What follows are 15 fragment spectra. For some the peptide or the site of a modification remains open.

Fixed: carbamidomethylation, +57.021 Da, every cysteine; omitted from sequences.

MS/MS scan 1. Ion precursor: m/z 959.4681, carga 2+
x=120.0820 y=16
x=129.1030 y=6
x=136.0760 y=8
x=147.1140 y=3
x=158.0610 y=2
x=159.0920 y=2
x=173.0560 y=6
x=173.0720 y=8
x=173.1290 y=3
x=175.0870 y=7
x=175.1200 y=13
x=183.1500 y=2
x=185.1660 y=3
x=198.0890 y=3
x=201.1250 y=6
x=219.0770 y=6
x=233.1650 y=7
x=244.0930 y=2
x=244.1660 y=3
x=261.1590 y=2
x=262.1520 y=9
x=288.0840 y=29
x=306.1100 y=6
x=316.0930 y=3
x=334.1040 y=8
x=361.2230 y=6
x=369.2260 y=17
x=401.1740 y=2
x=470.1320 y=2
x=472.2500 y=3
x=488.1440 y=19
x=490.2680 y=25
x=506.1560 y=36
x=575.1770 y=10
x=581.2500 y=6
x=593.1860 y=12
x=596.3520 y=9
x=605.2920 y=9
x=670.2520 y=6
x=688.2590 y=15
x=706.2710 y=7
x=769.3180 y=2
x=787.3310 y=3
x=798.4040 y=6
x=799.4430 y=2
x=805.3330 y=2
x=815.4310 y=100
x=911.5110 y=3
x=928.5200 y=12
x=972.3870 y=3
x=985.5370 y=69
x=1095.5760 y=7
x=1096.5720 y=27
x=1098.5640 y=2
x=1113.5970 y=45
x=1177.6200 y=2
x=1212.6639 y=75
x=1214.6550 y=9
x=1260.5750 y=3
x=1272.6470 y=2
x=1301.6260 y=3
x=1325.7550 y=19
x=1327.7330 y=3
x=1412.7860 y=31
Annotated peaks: nothing assigned
Leading candidate: unidentified

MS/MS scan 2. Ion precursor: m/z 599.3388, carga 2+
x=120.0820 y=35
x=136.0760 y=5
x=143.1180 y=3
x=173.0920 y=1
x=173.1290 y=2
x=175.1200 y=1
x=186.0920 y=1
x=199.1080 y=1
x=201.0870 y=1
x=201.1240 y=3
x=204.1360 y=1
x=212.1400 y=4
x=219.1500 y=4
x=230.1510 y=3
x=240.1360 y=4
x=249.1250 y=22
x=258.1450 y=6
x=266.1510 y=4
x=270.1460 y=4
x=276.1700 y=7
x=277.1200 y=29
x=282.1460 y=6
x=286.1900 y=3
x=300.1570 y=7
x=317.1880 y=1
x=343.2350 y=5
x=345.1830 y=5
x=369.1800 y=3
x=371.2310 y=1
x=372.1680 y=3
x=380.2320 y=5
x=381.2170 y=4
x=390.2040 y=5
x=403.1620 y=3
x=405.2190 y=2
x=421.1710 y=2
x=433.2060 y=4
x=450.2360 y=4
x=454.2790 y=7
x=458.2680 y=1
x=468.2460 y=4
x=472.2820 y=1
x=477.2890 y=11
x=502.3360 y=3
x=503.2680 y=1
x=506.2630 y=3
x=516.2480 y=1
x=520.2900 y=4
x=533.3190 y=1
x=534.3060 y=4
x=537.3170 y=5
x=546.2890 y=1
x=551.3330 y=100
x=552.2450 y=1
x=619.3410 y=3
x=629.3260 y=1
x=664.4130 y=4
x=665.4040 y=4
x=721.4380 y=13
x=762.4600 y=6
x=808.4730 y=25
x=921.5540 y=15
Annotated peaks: nothing assigned
Leading candidate: no confident match

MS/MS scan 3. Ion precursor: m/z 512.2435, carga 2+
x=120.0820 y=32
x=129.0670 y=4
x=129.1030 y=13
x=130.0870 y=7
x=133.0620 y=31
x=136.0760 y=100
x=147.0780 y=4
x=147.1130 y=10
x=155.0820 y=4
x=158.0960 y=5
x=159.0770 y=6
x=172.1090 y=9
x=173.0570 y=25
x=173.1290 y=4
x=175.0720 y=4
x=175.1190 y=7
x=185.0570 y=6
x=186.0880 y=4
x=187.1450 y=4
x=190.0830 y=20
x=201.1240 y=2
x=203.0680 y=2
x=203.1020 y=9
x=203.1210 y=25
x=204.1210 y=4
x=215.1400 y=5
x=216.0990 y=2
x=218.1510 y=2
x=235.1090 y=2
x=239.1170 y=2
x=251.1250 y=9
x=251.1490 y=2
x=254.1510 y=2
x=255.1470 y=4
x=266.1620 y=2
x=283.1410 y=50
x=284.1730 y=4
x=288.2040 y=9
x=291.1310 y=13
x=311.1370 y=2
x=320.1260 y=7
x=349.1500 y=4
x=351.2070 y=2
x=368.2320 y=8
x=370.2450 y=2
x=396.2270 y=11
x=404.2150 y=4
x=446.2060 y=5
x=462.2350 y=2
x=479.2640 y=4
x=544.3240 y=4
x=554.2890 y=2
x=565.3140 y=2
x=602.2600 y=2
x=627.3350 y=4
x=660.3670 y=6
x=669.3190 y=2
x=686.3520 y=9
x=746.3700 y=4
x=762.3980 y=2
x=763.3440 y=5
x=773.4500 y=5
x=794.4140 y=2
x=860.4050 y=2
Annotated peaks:
175.12  y1
288.20  y2
746.37  y6
860.41  y7
136.08  immonium Y
Leading candidate: YNDIDDLR
Posterior probability: 50%

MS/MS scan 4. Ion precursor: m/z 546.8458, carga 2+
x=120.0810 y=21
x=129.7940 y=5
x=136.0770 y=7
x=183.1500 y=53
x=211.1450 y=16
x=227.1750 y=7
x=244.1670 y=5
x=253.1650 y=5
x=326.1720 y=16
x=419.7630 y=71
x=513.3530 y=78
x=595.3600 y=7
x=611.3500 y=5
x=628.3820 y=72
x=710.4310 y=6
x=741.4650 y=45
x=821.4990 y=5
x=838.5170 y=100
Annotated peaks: nothing assigned
Leading candidate: unidentified

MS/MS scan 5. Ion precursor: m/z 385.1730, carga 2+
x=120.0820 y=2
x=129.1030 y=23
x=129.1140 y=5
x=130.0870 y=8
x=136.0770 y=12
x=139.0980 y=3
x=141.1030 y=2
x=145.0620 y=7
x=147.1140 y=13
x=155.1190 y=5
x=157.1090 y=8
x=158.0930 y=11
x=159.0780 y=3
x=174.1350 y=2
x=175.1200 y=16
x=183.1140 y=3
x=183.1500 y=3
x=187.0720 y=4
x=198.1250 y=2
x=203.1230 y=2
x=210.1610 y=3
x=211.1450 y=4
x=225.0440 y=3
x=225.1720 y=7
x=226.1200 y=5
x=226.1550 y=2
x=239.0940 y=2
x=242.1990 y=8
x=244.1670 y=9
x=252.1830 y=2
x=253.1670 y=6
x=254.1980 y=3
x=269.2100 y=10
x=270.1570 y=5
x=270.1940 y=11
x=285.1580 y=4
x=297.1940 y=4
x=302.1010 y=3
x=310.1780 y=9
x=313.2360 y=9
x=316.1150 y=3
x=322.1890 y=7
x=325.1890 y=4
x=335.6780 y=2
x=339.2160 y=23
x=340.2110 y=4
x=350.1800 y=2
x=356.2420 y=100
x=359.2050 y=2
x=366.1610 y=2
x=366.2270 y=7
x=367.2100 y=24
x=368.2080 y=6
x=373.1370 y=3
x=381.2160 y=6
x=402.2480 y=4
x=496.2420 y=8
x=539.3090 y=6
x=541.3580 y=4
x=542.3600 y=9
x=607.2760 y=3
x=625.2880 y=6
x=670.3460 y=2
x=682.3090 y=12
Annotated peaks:
147.11  y1
310.18  y2
381.22  y3
496.24  y4
625.29  y5
682.31  y6
145.06  b2
129.10  y1-H2O
130.09  y1-NH3
607.28  y5-H2O
136.08  immonium Y
Leading candidate: SGEDAYK
Posterior probability: 98%
PTMs: none; Theoretical neutral mass: 768.3290 Da; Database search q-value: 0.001

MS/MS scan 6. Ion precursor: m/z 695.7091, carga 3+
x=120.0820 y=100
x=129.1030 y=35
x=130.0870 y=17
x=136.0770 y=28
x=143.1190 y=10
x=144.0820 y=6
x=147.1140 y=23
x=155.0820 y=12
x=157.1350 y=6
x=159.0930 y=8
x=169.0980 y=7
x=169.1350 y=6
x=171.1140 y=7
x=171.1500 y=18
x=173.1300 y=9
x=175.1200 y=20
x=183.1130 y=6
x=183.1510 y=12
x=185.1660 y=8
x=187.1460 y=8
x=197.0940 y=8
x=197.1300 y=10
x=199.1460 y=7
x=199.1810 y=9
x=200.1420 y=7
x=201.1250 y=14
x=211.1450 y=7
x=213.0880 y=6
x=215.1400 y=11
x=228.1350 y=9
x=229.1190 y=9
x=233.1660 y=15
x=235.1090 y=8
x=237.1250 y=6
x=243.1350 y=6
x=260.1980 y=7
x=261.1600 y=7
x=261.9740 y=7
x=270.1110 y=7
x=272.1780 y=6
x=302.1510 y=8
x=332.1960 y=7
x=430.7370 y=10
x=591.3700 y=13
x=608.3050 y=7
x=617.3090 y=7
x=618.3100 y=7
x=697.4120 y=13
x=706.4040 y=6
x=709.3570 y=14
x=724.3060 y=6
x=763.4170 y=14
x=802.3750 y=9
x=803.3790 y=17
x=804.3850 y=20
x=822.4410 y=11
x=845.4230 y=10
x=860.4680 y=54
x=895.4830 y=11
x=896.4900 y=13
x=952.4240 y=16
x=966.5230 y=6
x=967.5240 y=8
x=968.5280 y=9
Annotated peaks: nothing assigned
Leading candidate: unassigned

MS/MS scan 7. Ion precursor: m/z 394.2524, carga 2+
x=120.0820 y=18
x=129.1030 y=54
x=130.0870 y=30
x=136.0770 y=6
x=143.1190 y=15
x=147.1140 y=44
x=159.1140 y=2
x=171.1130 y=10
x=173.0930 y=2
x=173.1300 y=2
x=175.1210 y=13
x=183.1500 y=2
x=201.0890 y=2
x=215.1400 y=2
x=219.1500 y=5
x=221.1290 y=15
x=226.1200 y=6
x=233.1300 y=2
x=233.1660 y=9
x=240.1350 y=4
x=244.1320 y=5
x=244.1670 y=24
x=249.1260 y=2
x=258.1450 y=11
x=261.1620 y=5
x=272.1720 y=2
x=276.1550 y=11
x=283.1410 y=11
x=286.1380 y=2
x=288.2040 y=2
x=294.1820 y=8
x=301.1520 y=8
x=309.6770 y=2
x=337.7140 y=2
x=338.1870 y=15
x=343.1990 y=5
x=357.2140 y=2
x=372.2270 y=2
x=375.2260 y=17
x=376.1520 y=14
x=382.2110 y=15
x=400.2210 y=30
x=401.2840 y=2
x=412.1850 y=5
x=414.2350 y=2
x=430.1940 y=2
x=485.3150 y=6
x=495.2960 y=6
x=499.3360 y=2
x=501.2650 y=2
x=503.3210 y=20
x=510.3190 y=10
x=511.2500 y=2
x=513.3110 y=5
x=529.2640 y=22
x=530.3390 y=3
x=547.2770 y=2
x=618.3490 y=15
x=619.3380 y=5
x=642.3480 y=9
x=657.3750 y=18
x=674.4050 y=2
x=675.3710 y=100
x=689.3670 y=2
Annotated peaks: nothing assigned
Leading candidate: no reliable match

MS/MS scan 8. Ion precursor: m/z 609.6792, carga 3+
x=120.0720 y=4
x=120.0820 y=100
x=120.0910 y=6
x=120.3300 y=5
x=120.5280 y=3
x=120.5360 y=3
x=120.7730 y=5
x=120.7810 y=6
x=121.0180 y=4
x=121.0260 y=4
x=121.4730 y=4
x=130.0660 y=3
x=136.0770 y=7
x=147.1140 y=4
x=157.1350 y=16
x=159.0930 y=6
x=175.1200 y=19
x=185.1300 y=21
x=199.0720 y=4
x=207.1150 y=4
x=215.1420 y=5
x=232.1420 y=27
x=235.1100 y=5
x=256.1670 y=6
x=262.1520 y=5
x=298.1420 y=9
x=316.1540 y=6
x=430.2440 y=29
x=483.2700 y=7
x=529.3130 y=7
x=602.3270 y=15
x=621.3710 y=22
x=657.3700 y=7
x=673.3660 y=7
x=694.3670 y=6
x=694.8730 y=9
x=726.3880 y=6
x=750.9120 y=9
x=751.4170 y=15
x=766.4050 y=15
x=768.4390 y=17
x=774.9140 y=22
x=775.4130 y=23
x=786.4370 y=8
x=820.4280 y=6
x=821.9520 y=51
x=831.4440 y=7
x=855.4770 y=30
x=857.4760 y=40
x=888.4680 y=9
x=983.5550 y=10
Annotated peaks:
175.12  y1
888.47  y7
694.37  y11²⁺
750.91  y12²⁺
786.44  y13²⁺
821.95  y14²⁺
857.48  y15²⁺
185.13  b2
256.17  b3
157.14  a2
159.09  immonium W
694.87  y11²⁺ iso1
751.42  y12²⁺ iso1
Leading candidate: IAAALETLRPITSWER
Posterior probability: 90%
PTMs: none; Theoretical neutral mass: 1826.0050 Da; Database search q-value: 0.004

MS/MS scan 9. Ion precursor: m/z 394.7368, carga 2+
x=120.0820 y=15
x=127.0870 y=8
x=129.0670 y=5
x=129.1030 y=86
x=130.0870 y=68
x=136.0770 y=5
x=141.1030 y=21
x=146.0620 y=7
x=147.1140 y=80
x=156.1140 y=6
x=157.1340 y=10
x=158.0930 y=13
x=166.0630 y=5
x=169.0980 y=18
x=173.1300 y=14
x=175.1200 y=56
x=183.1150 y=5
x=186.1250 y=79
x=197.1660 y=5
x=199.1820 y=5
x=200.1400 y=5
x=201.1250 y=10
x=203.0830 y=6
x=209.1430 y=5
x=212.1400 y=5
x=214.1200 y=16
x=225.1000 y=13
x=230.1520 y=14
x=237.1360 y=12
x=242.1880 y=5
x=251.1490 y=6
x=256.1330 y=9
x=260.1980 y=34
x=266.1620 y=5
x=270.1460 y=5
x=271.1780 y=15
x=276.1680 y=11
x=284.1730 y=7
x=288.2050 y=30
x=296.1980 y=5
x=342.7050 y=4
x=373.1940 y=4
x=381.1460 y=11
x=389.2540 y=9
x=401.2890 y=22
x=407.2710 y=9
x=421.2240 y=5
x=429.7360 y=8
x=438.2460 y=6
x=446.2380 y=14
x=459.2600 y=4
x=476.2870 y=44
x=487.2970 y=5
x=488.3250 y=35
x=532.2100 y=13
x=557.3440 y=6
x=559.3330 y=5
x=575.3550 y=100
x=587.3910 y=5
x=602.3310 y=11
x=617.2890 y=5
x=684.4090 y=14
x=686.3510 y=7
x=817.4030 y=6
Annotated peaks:
175.12  y1
288.21  y2
389.25  y3
476.29  y4
575.36  y5
214.12  b2
158.09  y1-NH3
271.18  y2-NH3
459.26  y4-NH3
557.34  y5-H2O
186.13  a2
Leading candidate: NVVSTIR
Posterior probability: 90%
PTMs: none; Theoretical neutral mass: 787.4552 Da; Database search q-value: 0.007

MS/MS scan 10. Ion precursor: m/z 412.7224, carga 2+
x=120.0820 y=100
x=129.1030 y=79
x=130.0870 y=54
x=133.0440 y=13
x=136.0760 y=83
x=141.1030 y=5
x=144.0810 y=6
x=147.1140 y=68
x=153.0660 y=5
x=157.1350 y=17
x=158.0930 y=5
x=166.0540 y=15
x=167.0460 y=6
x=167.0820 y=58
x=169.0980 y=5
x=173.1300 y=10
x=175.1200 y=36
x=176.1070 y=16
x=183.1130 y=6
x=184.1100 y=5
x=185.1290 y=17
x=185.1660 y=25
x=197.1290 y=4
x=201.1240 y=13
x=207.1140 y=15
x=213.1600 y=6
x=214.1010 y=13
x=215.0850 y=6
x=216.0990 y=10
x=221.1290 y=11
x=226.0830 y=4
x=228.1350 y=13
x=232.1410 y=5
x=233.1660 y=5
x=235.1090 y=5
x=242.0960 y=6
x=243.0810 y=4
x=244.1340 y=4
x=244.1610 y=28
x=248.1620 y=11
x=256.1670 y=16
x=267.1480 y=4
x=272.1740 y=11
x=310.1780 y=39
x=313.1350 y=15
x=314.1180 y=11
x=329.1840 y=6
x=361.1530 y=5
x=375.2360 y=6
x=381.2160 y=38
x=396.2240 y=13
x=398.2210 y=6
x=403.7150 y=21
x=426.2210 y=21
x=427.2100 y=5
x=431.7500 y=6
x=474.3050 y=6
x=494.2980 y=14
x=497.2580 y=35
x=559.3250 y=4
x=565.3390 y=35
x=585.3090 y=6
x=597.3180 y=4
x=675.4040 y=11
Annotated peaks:
147.11  y1
310.18  y2
381.22  y3
494.30  y4
565.34  y5
129.10  y1-H2O
130.09  y1-NH3
242.10  b2-H2O
243.08  b2-NH3
313.14  b3-H2O
314.12  b3-NH3
426.22  b4-H2O
497.26  b5-H2O
403.72  precursor-H2O²⁺
256.17  internal ALA
136.08  immonium Y
Leading candidate: QMALAYK
Posterior probability: 90%
PTMs: none; Theoretical neutral mass: 823.4262 Da; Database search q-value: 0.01

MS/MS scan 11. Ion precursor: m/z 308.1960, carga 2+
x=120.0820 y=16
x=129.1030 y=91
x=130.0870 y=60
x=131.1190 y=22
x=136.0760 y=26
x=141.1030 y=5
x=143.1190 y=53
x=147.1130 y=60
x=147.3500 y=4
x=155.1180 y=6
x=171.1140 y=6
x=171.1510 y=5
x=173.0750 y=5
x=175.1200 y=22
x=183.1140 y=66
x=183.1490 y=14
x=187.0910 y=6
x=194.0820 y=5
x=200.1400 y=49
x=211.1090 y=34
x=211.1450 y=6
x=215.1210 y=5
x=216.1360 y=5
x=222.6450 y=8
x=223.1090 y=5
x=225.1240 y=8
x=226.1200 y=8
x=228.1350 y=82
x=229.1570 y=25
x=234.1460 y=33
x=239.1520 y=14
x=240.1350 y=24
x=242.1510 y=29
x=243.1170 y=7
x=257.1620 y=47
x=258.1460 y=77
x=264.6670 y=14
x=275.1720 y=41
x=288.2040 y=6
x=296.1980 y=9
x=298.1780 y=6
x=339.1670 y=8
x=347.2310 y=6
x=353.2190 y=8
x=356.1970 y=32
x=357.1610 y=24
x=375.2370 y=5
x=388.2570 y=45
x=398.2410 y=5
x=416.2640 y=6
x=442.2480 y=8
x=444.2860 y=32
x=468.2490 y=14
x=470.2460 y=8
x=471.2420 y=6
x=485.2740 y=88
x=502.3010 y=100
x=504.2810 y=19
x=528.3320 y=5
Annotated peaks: nothing assigned
Leading candidate: no peptide assigned

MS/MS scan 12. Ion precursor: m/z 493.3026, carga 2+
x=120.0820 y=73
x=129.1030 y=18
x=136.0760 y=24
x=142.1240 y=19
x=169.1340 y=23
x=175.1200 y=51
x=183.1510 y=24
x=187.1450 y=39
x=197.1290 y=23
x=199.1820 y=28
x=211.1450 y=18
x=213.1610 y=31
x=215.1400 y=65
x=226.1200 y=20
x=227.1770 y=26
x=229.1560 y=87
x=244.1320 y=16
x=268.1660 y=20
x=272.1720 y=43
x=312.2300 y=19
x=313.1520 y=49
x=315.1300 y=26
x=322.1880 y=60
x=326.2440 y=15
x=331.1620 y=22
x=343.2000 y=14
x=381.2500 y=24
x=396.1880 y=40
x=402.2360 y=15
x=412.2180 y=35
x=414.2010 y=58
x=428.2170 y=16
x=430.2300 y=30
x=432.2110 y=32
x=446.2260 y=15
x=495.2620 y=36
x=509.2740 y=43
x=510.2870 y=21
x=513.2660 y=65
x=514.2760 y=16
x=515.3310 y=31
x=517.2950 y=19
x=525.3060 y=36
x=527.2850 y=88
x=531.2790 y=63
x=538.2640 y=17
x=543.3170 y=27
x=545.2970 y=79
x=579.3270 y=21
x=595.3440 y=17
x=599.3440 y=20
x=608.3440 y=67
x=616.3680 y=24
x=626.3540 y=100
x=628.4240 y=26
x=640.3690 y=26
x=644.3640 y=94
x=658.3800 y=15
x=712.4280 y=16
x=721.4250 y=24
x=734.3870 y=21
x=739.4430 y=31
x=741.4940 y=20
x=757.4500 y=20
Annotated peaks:
229.16  y2
215.14  b2
446.23  b5
545.30  b6
644.36  b7
757.45  b8
211.15  y2-H2O
197.13  b2-H2O
428.22  b5-H2O
527.29  b6-H2O
626.35  b7-H2O
739.44  b8-H2O
187.15  a2
616.37  a7
226.12  internal GSV-H2O
244.13  internal GSV
312.23  internal VVL
326.24  internal VLL
331.16  internal SGSV
343.20  internal GSVV
Leading candidate: ITSGSVVLLP
Posterior probability: 85%
PTMs: none; Theoretical neutral mass: 984.5855 Da; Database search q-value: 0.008

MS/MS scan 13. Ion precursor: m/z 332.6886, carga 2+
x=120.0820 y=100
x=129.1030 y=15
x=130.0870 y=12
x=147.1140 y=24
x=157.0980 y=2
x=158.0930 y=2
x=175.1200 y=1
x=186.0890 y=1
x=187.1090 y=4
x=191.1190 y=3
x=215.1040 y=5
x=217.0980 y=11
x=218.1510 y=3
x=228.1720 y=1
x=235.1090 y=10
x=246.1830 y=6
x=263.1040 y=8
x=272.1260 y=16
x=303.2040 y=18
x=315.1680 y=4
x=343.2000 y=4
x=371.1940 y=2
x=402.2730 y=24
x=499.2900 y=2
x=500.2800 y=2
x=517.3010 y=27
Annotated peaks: nothing assigned
Leading candidate: none found

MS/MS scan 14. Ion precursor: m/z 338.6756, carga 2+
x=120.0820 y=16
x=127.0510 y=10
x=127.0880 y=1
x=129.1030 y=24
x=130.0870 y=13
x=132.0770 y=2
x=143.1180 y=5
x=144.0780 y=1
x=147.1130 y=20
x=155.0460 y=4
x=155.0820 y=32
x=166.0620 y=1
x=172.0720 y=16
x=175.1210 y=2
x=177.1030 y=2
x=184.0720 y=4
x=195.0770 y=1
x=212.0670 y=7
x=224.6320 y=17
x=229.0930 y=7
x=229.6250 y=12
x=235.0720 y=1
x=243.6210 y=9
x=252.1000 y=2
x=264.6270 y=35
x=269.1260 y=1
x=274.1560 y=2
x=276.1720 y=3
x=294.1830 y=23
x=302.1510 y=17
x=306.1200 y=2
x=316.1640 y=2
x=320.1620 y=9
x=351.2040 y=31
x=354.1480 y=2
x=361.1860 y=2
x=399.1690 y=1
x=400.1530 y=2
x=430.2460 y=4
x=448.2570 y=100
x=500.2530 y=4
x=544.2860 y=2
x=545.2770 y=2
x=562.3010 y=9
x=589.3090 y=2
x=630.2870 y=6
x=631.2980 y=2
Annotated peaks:
147.11  y1
294.18  y2
351.20  y3
448.26  y4
224.63  y4²⁺
562.30  y5
229.09  b3
129.10  y1-H2O
130.09  y1-NH3
276.17  y2-H2O
430.25  y4-H2O
545.28  y5-NH3
212.07  b3-NH3
127.09  internal PG-CO
144.08  internal GN-CO
155.08  internal PG
172.07  internal GN
269.13  internal GNP
302.15  internal PGF
120.08  immonium F
Leading candidate: GGNPGFK
Posterior probability: 90%
PTMs: none; Theoretical neutral mass: 675.3340 Da; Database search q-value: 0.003

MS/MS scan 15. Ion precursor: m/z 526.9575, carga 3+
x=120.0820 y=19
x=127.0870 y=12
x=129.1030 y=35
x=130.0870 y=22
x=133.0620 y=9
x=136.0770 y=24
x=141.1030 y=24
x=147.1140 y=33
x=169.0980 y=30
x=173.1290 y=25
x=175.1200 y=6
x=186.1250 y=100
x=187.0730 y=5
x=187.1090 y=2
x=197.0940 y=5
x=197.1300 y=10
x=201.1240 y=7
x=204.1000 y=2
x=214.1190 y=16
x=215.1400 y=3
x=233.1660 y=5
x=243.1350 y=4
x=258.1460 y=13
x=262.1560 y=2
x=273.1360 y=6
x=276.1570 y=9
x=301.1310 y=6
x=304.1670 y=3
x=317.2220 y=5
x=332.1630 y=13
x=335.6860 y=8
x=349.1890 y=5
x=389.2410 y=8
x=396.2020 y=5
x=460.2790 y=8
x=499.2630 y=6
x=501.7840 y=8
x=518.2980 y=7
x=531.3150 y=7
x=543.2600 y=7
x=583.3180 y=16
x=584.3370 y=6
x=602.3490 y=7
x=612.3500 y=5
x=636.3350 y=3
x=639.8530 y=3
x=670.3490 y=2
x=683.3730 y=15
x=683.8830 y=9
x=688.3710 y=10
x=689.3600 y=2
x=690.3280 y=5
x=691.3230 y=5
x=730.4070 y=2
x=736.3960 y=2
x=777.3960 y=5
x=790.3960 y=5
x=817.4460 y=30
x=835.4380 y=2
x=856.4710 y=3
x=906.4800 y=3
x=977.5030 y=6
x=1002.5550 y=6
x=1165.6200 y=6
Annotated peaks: nothing assigned
Leading candidate: no reliable match

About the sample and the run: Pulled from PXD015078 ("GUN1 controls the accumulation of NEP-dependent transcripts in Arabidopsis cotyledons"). Sample from Arabidopsis thaliana. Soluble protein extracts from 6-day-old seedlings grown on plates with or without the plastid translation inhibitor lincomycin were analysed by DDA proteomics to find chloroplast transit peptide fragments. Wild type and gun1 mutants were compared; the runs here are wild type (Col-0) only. The digest was prepared with trypsin. Acquisition instrument: Q Exactive.